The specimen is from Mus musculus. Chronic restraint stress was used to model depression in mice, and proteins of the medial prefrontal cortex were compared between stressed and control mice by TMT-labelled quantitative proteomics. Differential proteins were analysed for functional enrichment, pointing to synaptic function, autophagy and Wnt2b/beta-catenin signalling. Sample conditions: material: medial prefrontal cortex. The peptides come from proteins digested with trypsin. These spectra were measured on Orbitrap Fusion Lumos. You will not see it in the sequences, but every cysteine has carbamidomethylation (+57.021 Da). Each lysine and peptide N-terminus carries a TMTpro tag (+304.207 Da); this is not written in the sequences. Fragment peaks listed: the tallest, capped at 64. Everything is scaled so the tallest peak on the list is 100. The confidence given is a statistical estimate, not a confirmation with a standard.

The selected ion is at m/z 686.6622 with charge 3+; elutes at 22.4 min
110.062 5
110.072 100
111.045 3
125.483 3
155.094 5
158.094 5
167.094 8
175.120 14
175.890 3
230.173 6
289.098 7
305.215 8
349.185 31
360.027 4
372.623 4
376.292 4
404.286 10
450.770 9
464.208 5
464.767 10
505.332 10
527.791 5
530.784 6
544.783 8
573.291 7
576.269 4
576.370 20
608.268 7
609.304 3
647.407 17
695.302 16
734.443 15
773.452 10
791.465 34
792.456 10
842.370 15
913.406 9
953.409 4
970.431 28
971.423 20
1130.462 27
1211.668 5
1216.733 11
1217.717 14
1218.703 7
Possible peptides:
- VTAASGHCGAFSGSDSSR - 99%
Chemical formula: C77[13C]7H133N25[15N]2O31S; Calculated monoisotopic mass: 2056.9557 Da; Precursor error: +4.4 ppm; From protein: Constitutive coactivator of PPAR-gamma-like protein 1 (FAM120A, Q6A0A9); Measured neutral mass: 2056.965 Da
Peaks accounted for:
110.062 5 ?
110.072 100 immonium H
111.045 3 ?
125.483 3 ?
155.094 5 ?
158.094 5 y1-NH3
167.094 8 ?
175.120 14 y1
175.890 3 ?
230.173 6 ?
289.098 7 internal CGA
305.215 8 tag ion
349.185 31 y3
360.027 4 ?
372.623 4 ?
376.292 4 a1
404.286 10 b1
450.770 9 ?
464.208 5 y4
464.767 10 b7^2
505.332 10 b2
527.791 5 ?
530.784 6 ?
544.783 8 b8^2
573.291 7 b9^2
576.269 4 ?
576.370 20 b3
608.268 7 y6
609.304 3 ?
647.407 17 b4
695.302 16 y7
734.443 15 b5
773.452 10 b6-H2O
791.465 34 b6
792.456 10 ?
842.370 15 y8
913.406 9 y9
953.409 4 y10-NH3
970.431 28 y10
971.423 20 ?
1130.462 27 y11
1211.668 5 ?
1216.733 11 ?
1217.717 14 ?
1218.703 7 ?